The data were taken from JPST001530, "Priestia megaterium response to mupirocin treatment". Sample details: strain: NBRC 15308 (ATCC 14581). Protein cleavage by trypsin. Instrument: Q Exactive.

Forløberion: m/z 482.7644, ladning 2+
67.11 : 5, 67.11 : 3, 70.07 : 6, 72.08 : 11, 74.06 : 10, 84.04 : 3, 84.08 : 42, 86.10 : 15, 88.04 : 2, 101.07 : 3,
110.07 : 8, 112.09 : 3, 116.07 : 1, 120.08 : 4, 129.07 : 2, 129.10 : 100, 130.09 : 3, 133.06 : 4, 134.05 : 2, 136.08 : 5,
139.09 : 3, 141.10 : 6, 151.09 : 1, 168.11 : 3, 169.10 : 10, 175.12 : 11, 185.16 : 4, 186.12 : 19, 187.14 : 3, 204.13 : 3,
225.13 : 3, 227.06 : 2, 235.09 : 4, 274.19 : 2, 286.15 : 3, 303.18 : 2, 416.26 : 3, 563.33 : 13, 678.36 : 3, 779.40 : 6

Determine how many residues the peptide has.
8 residues in total.

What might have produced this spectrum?
GKTDFIQR
Conf.: confident, 99%
Close rivals: none

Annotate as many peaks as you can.
ion	m/z
y1	175.12
y2	303.18
y3	416.26
y4	563.33
y5	678.36
y6	779.40
b2	186.12
y2-NH3	286.15
b2-H2O	168.11
b2-NH3	169.10
imm. T	74.06
imm. Q-NH3	84.04
imm. K-NH3	84.08
imm. L/I	86.10
imm. D	88.04
imm. Q	101.07
imm. R-NH3	112.09
imm. F	120.08

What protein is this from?
Alanine--tRNA ligase (alaS, A0A0B6ATM3), residues 345 to 352.

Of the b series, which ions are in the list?
b2.